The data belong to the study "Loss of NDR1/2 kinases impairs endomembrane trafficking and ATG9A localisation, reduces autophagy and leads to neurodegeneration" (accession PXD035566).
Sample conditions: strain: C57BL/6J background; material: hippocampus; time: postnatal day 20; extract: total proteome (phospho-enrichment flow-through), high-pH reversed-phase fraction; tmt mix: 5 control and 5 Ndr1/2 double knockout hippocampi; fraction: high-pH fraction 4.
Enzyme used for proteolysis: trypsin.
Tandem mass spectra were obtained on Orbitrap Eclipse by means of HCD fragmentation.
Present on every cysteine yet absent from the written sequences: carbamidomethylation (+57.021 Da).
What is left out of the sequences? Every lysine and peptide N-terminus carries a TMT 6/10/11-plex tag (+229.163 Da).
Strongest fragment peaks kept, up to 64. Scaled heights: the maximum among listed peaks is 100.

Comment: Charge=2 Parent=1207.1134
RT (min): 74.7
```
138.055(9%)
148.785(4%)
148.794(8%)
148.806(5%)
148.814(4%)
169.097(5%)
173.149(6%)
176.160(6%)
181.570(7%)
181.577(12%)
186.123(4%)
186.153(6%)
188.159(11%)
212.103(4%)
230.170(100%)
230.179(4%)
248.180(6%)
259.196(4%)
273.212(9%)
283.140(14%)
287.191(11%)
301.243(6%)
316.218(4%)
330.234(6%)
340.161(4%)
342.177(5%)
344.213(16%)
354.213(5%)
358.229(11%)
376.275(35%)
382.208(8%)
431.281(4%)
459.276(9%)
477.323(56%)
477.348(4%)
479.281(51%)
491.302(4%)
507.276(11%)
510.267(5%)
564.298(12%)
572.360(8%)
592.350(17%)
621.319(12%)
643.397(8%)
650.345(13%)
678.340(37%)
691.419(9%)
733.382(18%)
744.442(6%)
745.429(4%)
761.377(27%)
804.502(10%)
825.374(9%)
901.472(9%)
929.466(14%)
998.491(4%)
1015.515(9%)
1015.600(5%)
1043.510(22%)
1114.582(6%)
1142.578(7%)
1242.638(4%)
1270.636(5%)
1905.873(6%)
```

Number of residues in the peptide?
Number of residues: 19.

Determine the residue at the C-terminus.
Lysine [K].

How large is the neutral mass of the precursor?
Taking the proton mass 1.00728 off the m/z and then multiplying by 2 gives 2412.212 Da.

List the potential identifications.
GGYGGGM(ox)PANVQM(ox)QLVDTK
Probability: 0.99

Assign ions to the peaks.
- 230.170: whole tag
- 477.323: y2
- 479.281: a3
- 678.340: b6
- 376.275: y1
- 761.377: b7-CH4SO
- 1043.510: b10-CH4SO
- 592.350: y3
- 344.213: b2
- 929.466: b9-CH4SO
- 283.140: PAN internal
- 650.345: a6
- 621.319: b5
- 564.298: b4
- 507.276: b3
- 287.191: b1
- 804.502: y5
- 691.419: y4
- 825.374: b7
- 382.208: PANV internal
- 1142.578: b11-CH4SO
- 1015.600: y7-CH4SO
- 1270.636: b12-CH4SO
- 342.177: NVQ internal
- 510.267: PANVQ internal
- 316.218: a2
- 259.196: a1

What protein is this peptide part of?
CDC42 small effector protein 2 (Cdc42se2, Q8BGH7), residues 64 to 82.

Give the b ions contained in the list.
b1, b2, b3, b4, b5, b6 and b7.

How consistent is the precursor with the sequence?
Using the theoretical m/z of 1207.1164, one obtains an error of -2.5 ppm.

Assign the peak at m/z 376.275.
At m/z 376.275 the ion is y1, which denotes the last residue (K), charge 1+.